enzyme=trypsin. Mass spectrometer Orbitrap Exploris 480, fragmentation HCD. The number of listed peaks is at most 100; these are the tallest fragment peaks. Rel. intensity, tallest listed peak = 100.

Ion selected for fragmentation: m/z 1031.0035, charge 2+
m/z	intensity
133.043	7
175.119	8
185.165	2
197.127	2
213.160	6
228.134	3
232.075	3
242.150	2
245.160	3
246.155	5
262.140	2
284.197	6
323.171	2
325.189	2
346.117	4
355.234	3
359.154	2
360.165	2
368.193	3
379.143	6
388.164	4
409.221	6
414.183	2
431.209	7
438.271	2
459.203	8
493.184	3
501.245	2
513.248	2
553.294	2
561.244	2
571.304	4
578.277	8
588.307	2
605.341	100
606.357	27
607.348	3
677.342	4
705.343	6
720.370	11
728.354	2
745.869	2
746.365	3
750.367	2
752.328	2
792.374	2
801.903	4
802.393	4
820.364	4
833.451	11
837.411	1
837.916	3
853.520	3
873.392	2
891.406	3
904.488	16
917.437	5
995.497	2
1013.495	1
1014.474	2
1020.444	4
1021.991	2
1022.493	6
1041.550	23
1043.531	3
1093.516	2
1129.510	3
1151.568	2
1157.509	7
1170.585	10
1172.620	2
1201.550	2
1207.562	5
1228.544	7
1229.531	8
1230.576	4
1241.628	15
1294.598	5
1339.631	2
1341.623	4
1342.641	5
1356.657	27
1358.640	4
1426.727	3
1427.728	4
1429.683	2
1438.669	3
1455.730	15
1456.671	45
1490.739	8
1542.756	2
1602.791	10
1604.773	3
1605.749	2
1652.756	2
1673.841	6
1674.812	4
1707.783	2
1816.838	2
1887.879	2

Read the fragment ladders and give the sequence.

The precursor, m/z 1031.0035 with charge state 2+, has neutral mass 2059.992 Da.

The y-ion series, read from the C-terminus, with a start of 19.018 (water plus a proton):
y1 175.119: +156.101 = R
y2 246.155: +71.036 = A
y3 409.221: +163.066 = Y
y5 605.341: +196.120 = a gap that may be P + V (this step gives no order)
y6 720.370: +115.029 = D
y7 833.451: +113.081 = L/I
y8 904.488: +71.037 = A
y9 1041.550: +137.062 = H
y10 1170.585: +129.035 = E
y11 1241.628: +71.043 = A
y12 1356.657: +115.029 = D
y13 1455.730: +99.073 = V
y14 1602.791: +147.061 = F
y15 1673.841: +71.050 = A
From the end of the y ladder to the whole peptide (MH+): 387.16 = a gap (residues unknown)

b series, read from the N-terminus, beginning at a proton (1.007):
b 228.134: +227.127 = a gap that may be A + R, or L/I + N, or Q + V (this step gives no order)
b 388.164: +160.030 = C(+57.02)
b 459.203: +71.039 = A
b 705.343: +246.140 = a gap that may be F + V (this step gives no order)
b 820.364: +115.021 = D
b 891.406: +71.042 = A
b 1020.444: +129.038 = E
b 1157.509: +137.065 = H
b 1228.544: +71.035 = A
b 1341.623: +113.079 = L/I
b 1652.756: +311.133 = a gap (residues unknown)
Gap between the last b ion and the whole peptide (MH+, less water): 390.23 = a gap (residues unknown)

What the steps support is [227.127]C(cam)AFVDAEHALD[196.120]YAR; they leave the rest open. Any L could be I.

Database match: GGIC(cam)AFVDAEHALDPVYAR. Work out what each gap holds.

227.127: GGI, 227.127 by calculation
196.120: PV, 196.121 by calculation
Calculated mass 2059.979 Da; observed 2059.992 Da.

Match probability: 0.90
Assignments:
605.341,y5
1456.671,b14
1356.657,y12
1041.550,y9
904.488,y8
1455.730,y13
1241.628,y11
720.370,y6
833.451,y7
1170.585,y10
1602.791,y14
459.203,b5
175.119,y1
1228.544,b12
1157.509,b11
431.209,a5
133.043,imm C(cam)
409.221,y3
1673.841,y15
1022.493,prec-17(2+)
705.343,b7
379.143,internal C(cam)AF
246.155,y2
917.437,y16(2+)
1341.623,b13
820.364,b8
677.342,a7
801.903,y14(2+)
1020.444,b10
388.164,b4
228.134,b3
232.075,internal C(cam)A
1129.510,a11
891.406,b9
1652.756,b16
197.127,internal PV
588.307,y5-17
1339.631,y12-17
1021.991,prec-18(2+)
1816.838,y16-17
792.374,a8
873.392,b9-18
728.354,y13(2+)
837.411,y15(2+)